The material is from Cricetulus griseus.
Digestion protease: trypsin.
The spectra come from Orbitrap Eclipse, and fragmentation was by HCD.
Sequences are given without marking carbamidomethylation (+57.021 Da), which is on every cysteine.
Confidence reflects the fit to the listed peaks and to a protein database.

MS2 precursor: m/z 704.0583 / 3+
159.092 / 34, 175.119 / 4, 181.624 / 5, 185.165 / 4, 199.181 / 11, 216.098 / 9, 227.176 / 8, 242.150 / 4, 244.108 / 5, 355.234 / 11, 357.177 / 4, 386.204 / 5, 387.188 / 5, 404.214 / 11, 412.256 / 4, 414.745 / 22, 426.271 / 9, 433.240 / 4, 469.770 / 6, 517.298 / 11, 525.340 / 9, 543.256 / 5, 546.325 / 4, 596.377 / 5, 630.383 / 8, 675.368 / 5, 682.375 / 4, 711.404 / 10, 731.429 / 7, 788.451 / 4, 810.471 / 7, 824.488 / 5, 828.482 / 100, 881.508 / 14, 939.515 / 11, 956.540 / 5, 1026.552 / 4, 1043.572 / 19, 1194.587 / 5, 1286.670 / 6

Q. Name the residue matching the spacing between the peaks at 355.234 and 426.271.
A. Observed difference: 71.037. Matching residue: alanine (A). Residue mass: 71.037.

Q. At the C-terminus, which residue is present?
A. The residue is lysine (K).

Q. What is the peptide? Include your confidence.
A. LLQAVADLGWSQPTLIQEK - 0.99

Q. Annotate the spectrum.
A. 404.214 is y3; 517.298 is y4; 630.383 is y5; 731.429 is y6; 828.482 is y7; 414.745 is y7(2+); 956.540 is y8; 1043.572 is y9; 1286.670 is y11; 227.176 is b2; 355.234 is b3; 426.271 is b4; 525.340 is b5; 596.377 is b6; 711.404 is b7; 824.488 is b8; 881.508 is b9; 386.204 is y3-H2O; 387.188 is y3-NH3; 810.471 is y7-H2O; 939.515 is y8-NH3; 469.770 is y8-H2O(2+); 1026.552 is y9-NH3; 199.181 is a2; 216.098 is internal SQ; 242.150 is internal LQ; 244.108 is internal GW; 357.177 is internal AVAD; 412.256 is internal LQAV; 682.375 is internal PTLIQE; 159.092 is immonium W